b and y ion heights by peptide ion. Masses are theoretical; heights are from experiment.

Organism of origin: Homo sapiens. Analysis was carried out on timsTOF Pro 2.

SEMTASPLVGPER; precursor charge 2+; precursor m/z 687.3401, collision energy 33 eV
767.441 Th, 999 (y7)
458.236 Th, 955 (y4)
854.473 Th, 942 (y8)
449.170 Th, 595 (b4)
1026.558 Th, 558 (y10)
925.510 Th, 532 (y9)
557.304 Th, 395 (y5)
607.239 Th, 351 (b6)
1157.598 Th, 335 (y11)
704.292 Th, 263 (b7)
304.162 Th, 232 (y2)
348.122 Th, 219 (b3)
217.082 Th, 200 (b2)
401.214 Th, 194 (y3)
916.444 Th, 147 (b9)
1070.519 Th, 147 (b11)
973.466 Th, 144 (b10)
670.388 Th, 135 (y6)
817.376 Th, 103 (b8)
520.207 Th, 88 (b5)

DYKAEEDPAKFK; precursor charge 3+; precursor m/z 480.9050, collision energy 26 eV
590.366 Th, 999 (y5)
493.313 Th, 936 (y4)
368.661 Th, 694 (b6²⁺)
581.809 Th, 687 (y10²⁺)
851.342 Th, 649 (b7)
353.200 Th, 623 (y6²⁺)
607.272 Th, 592 (b5)
474.701 Th, 490 (b8²⁺)
736.315 Th, 471 (b6)
417.721 Th, 458 (y7²⁺)
294.181 Th, 445 (y2)
295.687 Th, 445 (y5²⁺)
478.230 Th, 426 (b4)
482.243 Th, 407 (y8²⁺)
407.193 Th, 401 (b3)
1034.515 Th, 356 (y9)
663.340 Th, 325 (y11²⁺)
1019.432 Th, 318 (b9)
426.175 Th, 312 (b7²⁺)
963.478 Th, 312 (y8)
705.393 Th, 280 (y6)
510.219 Th, 248 (b9²⁺)
834.436 Th, 210 (y7)
517.761 Th, 191 (y9²⁺)
422.276 Th, 178 (y3)
574.267 Th, 70 (b10²⁺)

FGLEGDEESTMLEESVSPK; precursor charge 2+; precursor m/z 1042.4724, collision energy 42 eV
244.166 Th, 999 (y2)
447.224 Th, 805 (b4)
331.198 Th, 724 (y3)
748.315 Th, 703 (b7)
619.272 Th, 591 (b6)
1309.562 Th, 591 (b12)
1065.437 Th, 581 (b10)
964.389 Th, 469 (b9)
1207.588 Th, 449 (y11)
1019.508 Th, 438 (y9)
1336.630 Th, 418 (y12)
877.357 Th, 398 (b8)
1196.478 Th, 306 (b11)
888.467 Th, 224 (y8)

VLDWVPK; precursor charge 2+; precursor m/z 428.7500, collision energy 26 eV
644.340 Th, 999 (y5)
757.424 Th, 976 (y6)
213.160 Th, 709 (b2)
244.166 Th, 519 (y2)
529.313 Th, 488 (y4)
343.234 Th, 389 (y3)
514.266 Th, 389 (b4)
710.387 Th, 381 (b6)
328.187 Th, 191 (b3)

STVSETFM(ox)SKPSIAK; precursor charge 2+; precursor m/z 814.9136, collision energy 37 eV
515.319 Th, 999 (y5)
1254.640 Th, 944 (y11)
877.481 Th, 818 (y8)
1341.672 Th, 726 (y12)
986.414 Th, 654 (b9)
418.266 Th, 563 (y4)
375.187 Th, 527 (b4)
1114.509 Th, 472 (b10)
1125.597 Th, 436 (y10)
1024.550 Th, 418 (y9)
605.278 Th, 200 (b6)

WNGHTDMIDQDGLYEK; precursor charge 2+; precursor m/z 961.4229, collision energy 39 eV
495.210 Th, 999 (b4)
552.303 Th, 753 (y4)
852.410 Th, 608 (y7)
596.258 Th, 579 (b5)
439.219 Th, 434 (y3)
967.437 Th, 420 (y8)
842.325 Th, 376 (b7)
1211.561 Th, 362 (y10)
1483.627 Th, 348 (b13)
1427.636 Th, 319 (y12)

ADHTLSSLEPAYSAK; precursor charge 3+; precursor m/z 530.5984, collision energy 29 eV
636.335 Th, 999 (y6)
712.326 Th, 390 (b7)
538.262 Th, 281 (b5)
318.671 Th, 272 (y6²⁺)
468.245 Th, 202 (y4)
625.294 Th, 181 (b6)
539.282 Th, 173 (y5)
305.182 Th, 119 (y3)
765.378 Th, 108 (y7)
425.178 Th, 102 (b4)
1052.526 Th, 97 (y10)
954.453 Th, 91 (b9)
413.209 Th, 90 (b8²⁺)
324.130 Th, 88 (b3)
825.410 Th, 74 (b8)
722.341 Th, 70 (b14²⁺)
965.494 Th, 62 (y9)
218.150 Th, 55 (y2)
477.730 Th, 45 (b9²⁺)
526.256 Th, 38 (b10²⁺)
878.462 Th, 29 (y8)

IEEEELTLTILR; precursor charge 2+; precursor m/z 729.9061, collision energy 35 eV
615.419 Th, 999 (y5)
501.219 Th, 749 (b4)
502.335 Th, 723 (y4)
716.466 Th, 585 (y6)
958.593 Th, 532 (y8)
957.478 Th, 467 (b8)
829.551 Th, 447 (y7)
243.134 Th, 427 (b2)
372.177 Th, 401 (b3)
1087.636 Th, 394 (y9)
743.346 Th, 342 (b6)
844.393 Th, 309 (b7)
288.203 Th, 283 (y2)
630.262 Th, 191 (b5)
401.287 Th, 145 (y3)
1216.678 Th, 79 (y10)

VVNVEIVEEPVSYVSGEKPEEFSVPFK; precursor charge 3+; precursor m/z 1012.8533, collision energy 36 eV
753.451 Th, 999 (b7)
1157.078 Th, 999 (b21²⁺)
313.187 Th, 858 (b3)
541.298 Th, 835 (b5)
882.493 Th, 823 (b8)
1079.541 Th, 776 (y9)
1248.631 Th, 740 (y22²⁺)
654.382 Th, 658 (b6)
1419.708 Th, 646 (y25²⁺)
1013.512 Th, 635 (y18²⁺)
915.451 Th, 623 (y16²⁺)
1192.089 Th, 623 (y21²⁺)
1142.555 Th, 611 (y20²⁺)
412.255 Th, 552 (b4)
1313.152 Th, 552 (y23²⁺)
1078.033 Th, 540 (y19²⁺)
391.234 Th, 423 (y3)
1011.536 Th, 388 (b9)

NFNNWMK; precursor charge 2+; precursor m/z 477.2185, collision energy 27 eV
262.119 Th, 999 (b2)
278.153 Th, 876 (y2)
376.162 Th, 730 (b3)
676.284 Th, 640 (b5)
578.276 Th, 595 (y4)
839.387 Th, 449 (y6)
692.318 Th, 415 (y5)
490.204 Th, 326 (b4)
464.233 Th, 247 (y3)

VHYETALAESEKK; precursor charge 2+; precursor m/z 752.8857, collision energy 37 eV
875.483 Th, 999 (y8)
237.135 Th, 982 (b2)
1105.573 Th, 819 (y10)
1268.637 Th, 819 (y11)
976.531 Th, 688 (y9)
529.241 Th, 672 (b4)
620.325 Th, 672 (y5)
814.409 Th, 655 (b7)
275.208 Th, 459 (y2)
701.325 Th, 442 (b6)
885.446 Th, 360 (b8)
400.198 Th, 344 (b3)
804.446 Th, 344 (y7)
691.362 Th, 180 (y6)
1230.564 Th, 180 (b11)

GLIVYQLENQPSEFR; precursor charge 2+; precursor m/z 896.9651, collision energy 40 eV
635.315 Th, 999 (y5)
877.416 Th, 405 (y7)
1006.459 Th, 403 (y8)
546.329 Th, 328 (b5)
674.387 Th, 286 (b6)
383.265 Th, 267 (b4)
787.471 Th, 221 (b7)
763.373 Th, 217 (y6)
284.197 Th, 206 (b3)
1158.615 Th, 194 (b10)
1119.543 Th, 193 (y9)
322.187 Th, 149 (y2)
916.514 Th, 147 (b8)
1247.601 Th, 132 (y10)
1410.665 Th, 121 (y11)
1030.557 Th, 68 (b9)
538.262 Th, 67 (y4)
1509.733 Th, 64 (y12)
1255.668 Th, 57 (b11)
451.230 Th, 56 (y3)
1471.743 Th, 11 (b13)